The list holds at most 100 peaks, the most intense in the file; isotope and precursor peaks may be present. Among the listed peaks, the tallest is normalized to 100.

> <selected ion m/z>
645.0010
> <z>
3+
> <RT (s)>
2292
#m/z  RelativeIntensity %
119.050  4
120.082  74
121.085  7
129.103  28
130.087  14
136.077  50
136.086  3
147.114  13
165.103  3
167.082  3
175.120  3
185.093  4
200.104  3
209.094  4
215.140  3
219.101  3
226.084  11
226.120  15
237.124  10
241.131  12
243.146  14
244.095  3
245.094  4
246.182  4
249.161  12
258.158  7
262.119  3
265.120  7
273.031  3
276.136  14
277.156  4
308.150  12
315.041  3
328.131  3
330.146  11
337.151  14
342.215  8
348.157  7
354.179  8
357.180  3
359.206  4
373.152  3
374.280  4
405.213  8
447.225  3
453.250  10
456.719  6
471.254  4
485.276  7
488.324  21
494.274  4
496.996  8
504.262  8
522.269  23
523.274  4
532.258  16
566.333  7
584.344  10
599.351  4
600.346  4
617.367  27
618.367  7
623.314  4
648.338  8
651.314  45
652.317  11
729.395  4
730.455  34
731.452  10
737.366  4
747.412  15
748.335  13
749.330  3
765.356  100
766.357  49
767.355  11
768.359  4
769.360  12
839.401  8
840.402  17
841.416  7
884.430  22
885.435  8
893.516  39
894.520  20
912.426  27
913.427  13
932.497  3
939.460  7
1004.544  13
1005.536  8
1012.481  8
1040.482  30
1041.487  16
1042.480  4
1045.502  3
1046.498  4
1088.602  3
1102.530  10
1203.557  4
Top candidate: TRTYENFQYLENKVK
Match probability: 99%
Elemental formula: C87H133N23O27
Precursor mass error: +3.6 ppm
Matched intensity: 75%
Bond coverage: 13 of 14
Protein match: C-type lectin domain family 10 member A (CLEC10A, Q8IUN9)
Position in protein: 2-16
Neutral mass: 1931.981 Da
Stretches of unproven order: T1-R2
Peak labels: b6 = 765.356, immonium F = 120.082, immonium Y = 136.077, b6 iso1 = 766.357, b5 = 651.314, y7 = 893.516, y6 = 730.455, b8 = 1040.482, y1-H2O = 129.103, b7 = 912.426, y5 = 617.367, b4 = 522.269, a7 = 884.430, y4 = 488.324, y7 iso1 = 894.520, b8 iso1 = 1041.487, int NK = 243.146, int FQ = 276.136, y1-NH3 = 130.087, b7 iso1 = 913.427, b6-NH3 = 748.335, y1 = 147.114, y8-NH3 = 1004.544, int YL-CO = 249.161, b2-NH3 = 241.131, b5 iso1 = 652.317, int EN-H2O = 226.084, b6 iso2 = 767.355, y6 iso1 = 731.452, int TY-CO = 237.124, int NKV = 342.215, int QYL = 405.213, a7 iso1 = 885.435, b4-H2O = 504.262, b2 = 258.158, y5 iso1 = 618.367, int TY = 265.120, int LENK = 485.276, immonium F iso1 = 121.085, b7++ = 456.719, b9 = 1203.557, y5-H2O = 599.351, b6 iso3 = 768.359, y2 = 246.182, b4 iso1 = 523.274, a4 = 494.274, a6 = 737.366, y3 = 374.280, y5-NH3 = 600.346, int YL = 277.156, b3 = 359.206, int NF = 262.119, int EN = 244.095, int LEN = 357.180

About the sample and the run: The sample was obtained from Homo sapiens. Enzyme: trypsin. These are HCD spectra.